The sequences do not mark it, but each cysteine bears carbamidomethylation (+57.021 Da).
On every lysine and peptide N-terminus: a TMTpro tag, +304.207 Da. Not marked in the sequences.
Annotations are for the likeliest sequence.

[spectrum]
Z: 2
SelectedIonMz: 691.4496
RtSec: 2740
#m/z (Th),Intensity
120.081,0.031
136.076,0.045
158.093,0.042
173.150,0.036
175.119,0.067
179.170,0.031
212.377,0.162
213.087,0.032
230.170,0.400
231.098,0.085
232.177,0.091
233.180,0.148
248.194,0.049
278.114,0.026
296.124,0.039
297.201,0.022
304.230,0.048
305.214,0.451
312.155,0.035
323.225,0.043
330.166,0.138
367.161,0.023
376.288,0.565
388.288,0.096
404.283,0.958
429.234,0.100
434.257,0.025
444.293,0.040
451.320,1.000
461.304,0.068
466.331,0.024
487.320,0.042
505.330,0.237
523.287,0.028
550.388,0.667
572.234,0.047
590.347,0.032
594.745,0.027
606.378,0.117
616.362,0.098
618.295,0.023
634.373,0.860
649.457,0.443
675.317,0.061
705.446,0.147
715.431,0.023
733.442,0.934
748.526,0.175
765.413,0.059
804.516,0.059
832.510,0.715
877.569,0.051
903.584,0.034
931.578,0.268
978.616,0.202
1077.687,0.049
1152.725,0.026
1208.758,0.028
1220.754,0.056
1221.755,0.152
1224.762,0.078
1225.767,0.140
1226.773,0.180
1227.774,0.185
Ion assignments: 451.32 y1 +K, 550.39 y2 +V, 649.46 y3 +V, 748.53 y4 +V, 877.57 y5 +E, 978.62 y6 +T, 404.28 b1 +V, 505.33 b2 +T, 634.37 b3 +E, 733.44 b4 +V, 832.51 b5 +V, 931.58 b6 +V, 487.32 b2-H2O, 616.36 b3-H2O, 715.43 b4-H2O, 376.29 a1, 606.38 a3, 705.45 a4, 804.52 a5, 903.58 a6, 213.09 internal-TE-H2O, 231.10 internal-TE, 312.16 internal-TEV-H2O, 330.17 internal-TEV, 429.23 internal-TEVV, 305.21 whole tag
Peptide: VTEVVVK
Certainty: 99%
Calculated mass: 1380.8837 Da
Matched intensity: 76%
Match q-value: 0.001
Precursor neutral mass: 1380.885 Da
Residues the ladder does not order: none

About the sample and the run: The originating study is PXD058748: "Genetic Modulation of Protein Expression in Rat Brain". Species sampled: Rattus norvegicus. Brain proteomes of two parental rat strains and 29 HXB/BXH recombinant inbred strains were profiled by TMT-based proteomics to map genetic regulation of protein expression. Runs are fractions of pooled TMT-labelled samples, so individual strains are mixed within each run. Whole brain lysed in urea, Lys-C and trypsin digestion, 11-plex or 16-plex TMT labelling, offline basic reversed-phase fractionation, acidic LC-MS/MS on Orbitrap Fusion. Recorded for this sample: material: whole brain. For digestion, trypsin was used. Acquired on Orbitrap Fusion with HCD.